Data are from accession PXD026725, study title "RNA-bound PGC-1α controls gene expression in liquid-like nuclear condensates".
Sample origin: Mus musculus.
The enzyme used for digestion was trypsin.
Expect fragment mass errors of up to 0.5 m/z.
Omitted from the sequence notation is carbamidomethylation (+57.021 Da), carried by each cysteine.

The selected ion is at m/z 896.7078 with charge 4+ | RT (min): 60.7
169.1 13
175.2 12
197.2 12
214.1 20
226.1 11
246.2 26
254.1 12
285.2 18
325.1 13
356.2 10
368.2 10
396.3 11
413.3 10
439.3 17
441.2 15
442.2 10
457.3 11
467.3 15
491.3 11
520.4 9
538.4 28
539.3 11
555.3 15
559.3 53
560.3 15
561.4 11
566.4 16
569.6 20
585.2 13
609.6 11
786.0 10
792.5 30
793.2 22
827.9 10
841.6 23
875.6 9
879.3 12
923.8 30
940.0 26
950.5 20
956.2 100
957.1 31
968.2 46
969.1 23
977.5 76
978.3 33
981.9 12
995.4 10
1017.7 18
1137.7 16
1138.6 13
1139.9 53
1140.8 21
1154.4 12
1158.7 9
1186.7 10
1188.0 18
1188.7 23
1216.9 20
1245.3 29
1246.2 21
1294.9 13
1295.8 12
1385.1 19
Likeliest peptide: AAAAATVVPPM[+15.9949]VGGPPFVGPVGFGPADRGHLDSPEAR 0.99
Modifications: oxidation on M11
Intensity explained: 49%
Bonds covered: 19 of 36
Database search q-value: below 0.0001
From protein: RNA-binding protein 42 (Rbm42, Q91V81)
Position in protein: 101-137
Species: Mus musculus
Neutral mass: 3582.802 Da
Stretches of unproven order: P9-M11, P16-F17, P20-V21, G22-D27, G29-D32, S33-E35
Annotation: y1 (175.2), b3 (214.1), y2 (246.2), b4 (285.2), b5 (356.2), b6-H2O (439.3), b6 (457.3), y9^2 (491.3), b7-H2O (538.4), b7-H2O iso1 (539.3), y5 (559.3), y5 iso1 (560.3), y10^2 (569.6), y23^3 (792.5), y16^2 (841.6), y18^2 (940.0), y19^2 (968.2), y29^3 (977.5), y20^2 (1017.7), y10 (1137.7), y10 iso1 (1138.6), y22^2 (1139.9), y23^2 (1188.0), y24^2 (1216.9), y25^2 (1245.3), y26^2 (1294.9)